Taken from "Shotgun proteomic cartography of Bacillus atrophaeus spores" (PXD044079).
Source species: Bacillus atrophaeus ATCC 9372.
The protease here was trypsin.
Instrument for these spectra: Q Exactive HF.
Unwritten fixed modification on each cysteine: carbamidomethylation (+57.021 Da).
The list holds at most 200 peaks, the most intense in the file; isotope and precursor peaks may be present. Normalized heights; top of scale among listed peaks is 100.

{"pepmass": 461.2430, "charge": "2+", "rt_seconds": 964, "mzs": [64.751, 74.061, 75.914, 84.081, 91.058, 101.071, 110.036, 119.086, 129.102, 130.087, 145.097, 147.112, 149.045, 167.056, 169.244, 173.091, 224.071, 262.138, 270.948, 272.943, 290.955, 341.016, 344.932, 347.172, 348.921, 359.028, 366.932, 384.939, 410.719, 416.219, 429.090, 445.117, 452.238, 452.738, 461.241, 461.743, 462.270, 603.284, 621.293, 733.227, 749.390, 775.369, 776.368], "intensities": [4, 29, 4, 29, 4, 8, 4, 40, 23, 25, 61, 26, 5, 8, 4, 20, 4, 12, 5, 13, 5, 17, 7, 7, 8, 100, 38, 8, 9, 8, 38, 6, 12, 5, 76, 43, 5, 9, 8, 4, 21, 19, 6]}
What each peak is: 147.112 is y1; 262.138 is y2; 749.390 is y6; 410.719 is y7++; 173.091 is b2; 416.219 is b4; 775.369 is b7; 129.102 is y1-H2O; 130.087 is y1-NH3; 74.061 is a1; 145.097 is a2; 452.238 is parent-H2O++; 461.241 is parent++; 84.081 is imm(K-NH3); 452.738 is parent-H2O++ isotope; 461.743 is parent++ isotope; 776.368 is b7 isotope
First choice: TASRPFDK
Confidence: firm
Formula: C40H64N12O13; Monoisotopic mass: 920.4716 Da; Bonds covered: 5 of 7; Taxon: Bacillus atrophaeus; Measured neutral mass: 920.471 Da; Stretches of unproven order: S3-R4, P5-F6